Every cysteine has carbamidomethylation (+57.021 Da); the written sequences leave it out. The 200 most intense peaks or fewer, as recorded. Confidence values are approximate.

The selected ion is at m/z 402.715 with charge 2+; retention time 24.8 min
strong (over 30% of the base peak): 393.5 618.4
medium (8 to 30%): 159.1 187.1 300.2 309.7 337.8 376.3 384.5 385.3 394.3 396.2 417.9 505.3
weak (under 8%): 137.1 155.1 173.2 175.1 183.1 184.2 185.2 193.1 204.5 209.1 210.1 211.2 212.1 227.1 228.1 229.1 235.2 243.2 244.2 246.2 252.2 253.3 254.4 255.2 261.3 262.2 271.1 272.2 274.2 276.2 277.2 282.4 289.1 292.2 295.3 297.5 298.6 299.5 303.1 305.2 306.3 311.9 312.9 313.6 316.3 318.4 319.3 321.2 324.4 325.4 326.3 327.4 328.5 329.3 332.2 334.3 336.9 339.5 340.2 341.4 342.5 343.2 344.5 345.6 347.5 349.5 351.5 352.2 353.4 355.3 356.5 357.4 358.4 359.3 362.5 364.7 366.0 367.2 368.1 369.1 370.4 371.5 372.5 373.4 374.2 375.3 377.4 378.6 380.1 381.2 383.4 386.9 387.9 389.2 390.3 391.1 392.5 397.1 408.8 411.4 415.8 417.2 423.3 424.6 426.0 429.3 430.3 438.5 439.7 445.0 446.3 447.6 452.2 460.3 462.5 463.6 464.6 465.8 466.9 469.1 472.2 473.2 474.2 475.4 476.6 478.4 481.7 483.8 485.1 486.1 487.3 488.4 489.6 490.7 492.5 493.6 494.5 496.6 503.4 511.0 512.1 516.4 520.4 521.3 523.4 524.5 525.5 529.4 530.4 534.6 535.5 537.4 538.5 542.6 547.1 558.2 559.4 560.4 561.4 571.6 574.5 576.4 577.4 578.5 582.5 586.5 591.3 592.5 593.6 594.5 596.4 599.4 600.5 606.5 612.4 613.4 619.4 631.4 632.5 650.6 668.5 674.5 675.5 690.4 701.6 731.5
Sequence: SVLESNR 0.99
Modifications: none
Molecular formula: C32H57N11O13
Monoisotopic mass: 803.4137 Da
Share of listed intensity explained: 46%
Backbone bonds with an ion: 4 of 6
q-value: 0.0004
Organism: Staphylococcus aureus
Neutral mass: 803.415 Da
Residues the ladder does not order: S1-V2, S5-N6
Interpreted peaks:
m/z 159.1: a2
m/z 175.1: y1
m/z 187.1: b2
m/z 300.2: b3
m/z 309.7: y5++
m/z 376.3: y3
m/z 377.4: y3 isotope
m/z 393.5: precursor-H2O++
m/z 429.3: b4
m/z 430.3: b4 isotope
m/z 505.3: y4
m/z 618.4: y5
m/z 619.4: y5 isotope

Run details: Sample origin: Staphylococcus aureus subsp. aureus str. Newman. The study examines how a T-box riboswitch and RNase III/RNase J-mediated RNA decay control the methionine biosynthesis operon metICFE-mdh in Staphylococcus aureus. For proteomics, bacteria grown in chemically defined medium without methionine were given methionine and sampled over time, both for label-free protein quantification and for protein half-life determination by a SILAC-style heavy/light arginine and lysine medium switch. The peptides result from digestion with trypsin. Fragmentation | CID. Fragment masses are of low resolution, good to about 0.5 m/z.